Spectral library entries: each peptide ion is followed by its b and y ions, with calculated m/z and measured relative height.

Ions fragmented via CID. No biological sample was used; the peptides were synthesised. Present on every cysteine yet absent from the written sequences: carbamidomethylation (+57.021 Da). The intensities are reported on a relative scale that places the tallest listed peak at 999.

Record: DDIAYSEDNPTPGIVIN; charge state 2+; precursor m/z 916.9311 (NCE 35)
344.145  110 = b3
345.213  75 = y3
415.182  218 = b4
458.297  23 = y4
515.319  22 = y5
578.246  580 = b5
612.372  912 = y6
665.278  212 = b6
713.419  105 = y7
794.320  623 = b7
810.472  545 = y8
909.347  55 = b8
924.515  103 = y9
1023.390  461 = b9
1039.542  180 = y10
1120.443  45 = b10
1168.584  208 = y11
1221.491  872 = b11
1255.616  999 = y12
1318.543  15 = b12
1375.565  8 = b13
1418.680  214 = y13
1488.649  449 = b14
1489.717  330 = y14
1587.717  356 = b15
1602.801  50 = y15
1700.801  51 = b16

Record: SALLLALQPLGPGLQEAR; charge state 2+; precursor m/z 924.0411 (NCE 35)
272.160  2 = b3
375.199  10 = y3
385.245  10 = b4
470.764  4 = y9²⁺
498.329  39 = b5
503.257  25 = y4
519.291  5 = y10²⁺
569.366  162 = b6
583.320  5 = y11²⁺
616.341  8 = y5
639.862  4 = y12²⁺
673.363  3 = y6
675.380  3 = y13²⁺
682.450  274 = b7
770.416  159 = y7
788.464  12 = y15²⁺
810.508  332 = b8
827.437  215 = y8
880.525  5 = y17²⁺
907.561  19 = b9
940.521  22 = y9
1020.645  114 = b10
1037.574  999 = y10
1077.667  82 = b11
1165.632  205 = y11
1174.719  1 = b12
1231.741  4 = b13
1278.716  75 = y12
1344.825  26 = b14
1349.754  46 = y13
1462.838  11 = y14
1472.884  19 = b15
1575.922  1 = y15
1601.926  12 = b16
1672.963  16 = b17

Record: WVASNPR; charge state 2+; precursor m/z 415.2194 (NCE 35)
175.119  5 = y1
237.127  1 = y4²⁺
272.172  38 = y2
286.155  425 = b2
357.192  51 = b3
386.215  16 = y3
444.224  7 = b4
473.247  168 = y4
544.284  999 = y5
558.267  11 = b5
643.352  39 = y6
655.320  3 = b6

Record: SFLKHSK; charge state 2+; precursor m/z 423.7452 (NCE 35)
147.113  235 = y1
234.145  196 = y2
235.108  614 = b2
250.153  22 = y4²⁺
306.695  178 = y5²⁺
307.176  61 = b5²⁺
348.192  223 = b3
371.204  478 = y3
380.229  278 = y6²⁺
476.287  115 = b4
499.299  369 = y4
612.383  999 = y5
613.346  372 = b5
700.378  379 = b6

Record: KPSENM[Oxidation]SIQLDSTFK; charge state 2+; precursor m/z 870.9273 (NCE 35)
294.181  99 = y2
313.187  12 = b3
395.229  69 = y3
419.719  1 = y7²⁺
442.230  51 = b4
452.216  17 = b8²⁺
476.261  9 = y8²⁺
482.261  685 = y4
516.245  13 = b9²⁺
556.273  48 = b5
572.787  13 = b10²⁺
593.295  13 = y10²⁺
597.288  206 = y5
630.300  56 = b11²⁺
650.316  16 = y11²⁺
673.816  24 = b12²⁺
703.308  57 = b6
710.372  257 = y6
714.837  24 = y12²⁺
724.340  44 = b13²⁺
758.353  69 = y13²⁺
790.340  56 = b7
797.875  167 = b14²⁺
806.880  999 = y14²⁺
838.430  595 = y7
903.424  192 = b8
951.515  123 = y8
1031.483  148 = b9
1038.547  269 = y9
1144.567  160 = b10
1185.582  83 = y10
1259.594  705 = b11
1299.625  164 = y11
1346.626  72 = b12
1428.667  129 = y12
1447.673  128 = b13
1515.700  311 = y13
1594.742  121 = b14
1612.752  101 = y14

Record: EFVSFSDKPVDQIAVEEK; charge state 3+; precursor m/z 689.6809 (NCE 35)
203.103  2 = y3²⁺
276.155  42 = y2
277.118  54 = b2
288.155  3 = y5²⁺
344.697  8 = y6²⁺
376.187  27 = b3
405.198  82 = y3
463.219  17 = b4
466.240  56 = y8²⁺
504.266  160 = y4
519.251  4 = b9²⁺
564.301  145 = y10²⁺
568.785  18 = b10²⁺
575.304  661 = y5
610.287  29 = b5
626.298  50 = b11²⁺
628.348  103 = y11²⁺
697.319  5 = b6
729.378  999 = y13²⁺
812.346  9 = b7
816.446  73 = y7
831.922  16 = b15²⁺
896.444  374 = b16²⁺
931.473  77 = y8
940.441  12 = b8
969.496  6 = y17²⁺
1030.542  16 = y9
1037.494  2 = b9
1127.594  42 = y10
1136.562  8 = b10
1251.589  4 = b11
1255.689  1 = y11
1379.648  2 = b12
1457.748  1 = y13

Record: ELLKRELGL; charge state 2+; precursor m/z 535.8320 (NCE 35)
189.123  61 = y2
243.134  155 = b2
294.179  5 = y5²⁺
302.207  50 = y3
320.711  58 = b5²⁺
356.218  34 = b3
358.227  130 = y6²⁺
385.232  39 = b6²⁺
414.769  643 = y7²⁺
431.250  27 = y4
441.774  41 = b7²⁺
470.285  999 = b8²⁺
471.311  531 = y8²⁺
484.313  27 = b4
587.351  418 = y5
640.414  145 = b5
715.446  467 = y6
769.457  74 = b6
828.530  345 = y7
882.541  31 = b7
939.562  54 = b8
941.614  9 = y8

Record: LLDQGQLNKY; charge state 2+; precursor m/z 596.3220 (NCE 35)
182.081  68 = y1
227.175  295 = b2
310.176  231 = y2
333.184  1 = y5²⁺
342.202  233 = b3
424.219  310 = y3
470.261  179 = b4
483.238  154 = y8²⁺
505.785  323 = b9²⁺
527.282  56 = b5
537.303  255 = y4
539.780  162 = y9²⁺
655.341  326 = b6
665.362  59 = y5
722.383  371 = y6
768.425  300 = b7
850.442  265 = y7
882.468  342 = b8
965.469  999 = y8
1010.563  150 = b9
1078.553  49 = y9

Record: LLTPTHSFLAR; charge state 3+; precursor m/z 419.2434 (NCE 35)
175.119  19 = y1
180.124  6 = y3²⁺
227.175  189 = b2
246.156  3 = y2
253.658  4 = y4²⁺
297.174  15 = y5²⁺
328.223  58 = b3
332.195  64 = b6²⁺
359.240  21 = y3
365.703  9 = y6²⁺
375.711  44 = b7²⁺
416.227  4 = y7²⁺
425.276  1 = b4
449.245  2 = b8²⁺
464.754  236 = y8²⁺
506.309  80 = y4
515.277  999 = y9²⁺
526.324  3 = b5
571.819  230 = y10²⁺
593.341  27 = y5
663.382  1 = b6
928.500  1 = y8

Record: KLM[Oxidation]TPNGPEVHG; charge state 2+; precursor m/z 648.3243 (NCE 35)
213.098  300 = y2
242.186  40 = b2
298.145  22 = y6²⁺
312.167  149 = y3
351.186  8 = b6²⁺
355.167  23 = y7²⁺
389.222  87 = b3
428.223  15 = b8²⁺
441.209  28 = y4
454.217  34 = y9²⁺
490.269  133 = b4
492.745  27 = b9²⁺
527.735  42 = y10²⁺
538.262  145 = y5
584.277  173 = y11²⁺
587.322  56 = b5
595.283  165 = y6
610.808  999 = b11²⁺
701.365  88 = b6
709.326  52 = y7
758.387  59 = b7
806.379  630 = y8
855.439  22 = b8
907.427  306 = y9
984.482  383 = b9
1054.462  232 = y10
1083.550  925 = b10
1167.546  166 = y11

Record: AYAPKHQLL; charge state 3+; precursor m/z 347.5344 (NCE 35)
132.102  34 = y1
235.108  78 = b2
245.186  6 = y2
266.150  1 = b5²⁺
306.145  91 = b3
334.679  1 = b6²⁺
368.229  48 = y6²⁺
373.245  3 = y3
398.709  11 = b7²⁺
403.748  999 = y7²⁺
455.251  129 = b8²⁺
485.279  293 = y8²⁺
510.303  10 = y4
531.293  1 = b5
638.398  3 = y5
668.352  1 = b6
735.451  5 = y6
796.410  1 = b7

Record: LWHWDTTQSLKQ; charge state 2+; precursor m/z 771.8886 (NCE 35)
275.171  114 = y2
300.171  22 = b2
388.255  40 = y3
403.224  8 = y7²⁺
420.195  14 = b6²⁺
437.230  248 = b3
460.738  32 = y8²⁺
475.287  86 = y4
534.749  21 = b8²⁺
578.265  26 = b9²⁺
603.346  48 = y5
622.307  999 = y10²⁺
623.309  381 = b4
698.854  211 = b11²⁺
704.394  57 = y6
715.347  180 = y11²⁺
738.336  176 = b5
805.441  132 = y7
839.383  35 = b6
920.468  298 = y8
940.431  70 = b7
1068.490  79 = b8
1106.548  358 = y9
1155.522  100 = b9
1243.607  116 = y10
1268.606  273 = b10
1396.701  143 = b11

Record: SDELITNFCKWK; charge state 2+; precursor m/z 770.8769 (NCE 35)
332.109  183 = b3
333.192  110 = y2
445.193  252 = b4
461.287  48 = y3
492.242  31 = y7²⁺
548.784  81 = y8²⁺
558.277  65 = b5
605.326  107 = y9²⁺
621.318  110 = y4
659.325  33 = b6
669.847  523 = y10²⁺
697.824  6 = b11²⁺
727.361  34 = y11²⁺
768.386  1 = y5
773.368  3 = b7
882.429  270 = y6
920.436  42 = b8
983.477  999 = y7
1080.467  43 = b9
1096.561  357 = y8
1208.562  33 = b10
1209.645  73 = y9
1338.688  11 = y10
1394.641  92 = b11
1453.714  1 = y11